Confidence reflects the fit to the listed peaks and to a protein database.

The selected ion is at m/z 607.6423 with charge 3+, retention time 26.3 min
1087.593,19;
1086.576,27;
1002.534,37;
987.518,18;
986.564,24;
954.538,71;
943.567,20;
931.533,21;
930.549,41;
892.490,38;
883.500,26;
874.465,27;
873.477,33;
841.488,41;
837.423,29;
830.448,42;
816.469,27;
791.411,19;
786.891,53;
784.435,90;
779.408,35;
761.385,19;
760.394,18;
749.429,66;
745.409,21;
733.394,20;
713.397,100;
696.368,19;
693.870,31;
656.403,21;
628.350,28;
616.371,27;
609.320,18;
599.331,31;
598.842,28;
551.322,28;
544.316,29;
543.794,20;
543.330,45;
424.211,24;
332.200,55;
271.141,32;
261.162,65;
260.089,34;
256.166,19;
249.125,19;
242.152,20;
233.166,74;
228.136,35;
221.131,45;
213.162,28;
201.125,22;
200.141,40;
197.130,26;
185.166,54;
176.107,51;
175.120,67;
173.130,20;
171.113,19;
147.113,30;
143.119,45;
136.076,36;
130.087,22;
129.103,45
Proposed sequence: FTGEGATAH[+57.0215]LETGGFIR [40%] / something else [60%]
Observed mass: 1819.905 Da
What each peak is:
mz,ion
175.120,y1
221.131,a2
249.125,b2
543.794,y9^2
693.870,y13^2
779.408,y7
786.891,y15^2
837.423,y16^2
892.490,y8
1086.576,y9

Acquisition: The sample was sourced from Homo sapiens. Cleavage enzyme: trypsin. The fragmentation method was HCD, and the measurements were made on Q Exactive HF.